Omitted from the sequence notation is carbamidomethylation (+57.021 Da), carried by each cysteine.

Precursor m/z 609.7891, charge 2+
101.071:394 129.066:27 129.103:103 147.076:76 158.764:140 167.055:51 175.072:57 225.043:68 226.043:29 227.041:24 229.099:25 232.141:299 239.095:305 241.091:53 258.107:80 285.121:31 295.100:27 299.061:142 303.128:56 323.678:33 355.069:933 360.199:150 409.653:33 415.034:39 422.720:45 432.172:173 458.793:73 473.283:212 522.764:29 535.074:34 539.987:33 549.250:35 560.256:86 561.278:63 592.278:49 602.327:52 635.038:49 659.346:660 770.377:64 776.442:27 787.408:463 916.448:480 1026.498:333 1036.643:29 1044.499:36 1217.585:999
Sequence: SSQEQGELQGR (confidence 99%)
Modified residues: none; Monoisotopic mass: 1217.5636 Da; Mass error: +0.0 ppm; Matched intensity: 51%; Bond coverage: 8 of 10; Source protein: Huntingtin-interacting protein 1-related protein (HIP1R, O75146); Location: 591-601; Observed mass: 1217.564 Da
Peaks accounted for:
101.071	imm(Q)
147.076	a_2
175.072	b_2
232.141	y_2
258.107	internal QE
285.121	b_3-H2O
303.128	b_3
360.199	y_3
432.172	b_4
473.283	y_4
522.764	y_9^2
602.327	y_5
659.346	y_6
770.377	y_7-NH3
787.408	y_7
916.448	y_8
1026.498	y_9-H2O
1044.499	y_9

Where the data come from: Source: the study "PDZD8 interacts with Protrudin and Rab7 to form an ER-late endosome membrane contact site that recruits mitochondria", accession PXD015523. The sample material stems from Homo sapiens. Sample conditions: strain: HCT116; material: cells; treatment: DSP crosslinking; extract: immunoprecipitation, on-bead tryptic digest. Digestion enzyme: trypsin. Mass spectrometer used: Q Exactive Plus. These are deconvoluted peaks, so an ion of higher charge, the precursor included, can appear at its 1+ m/z.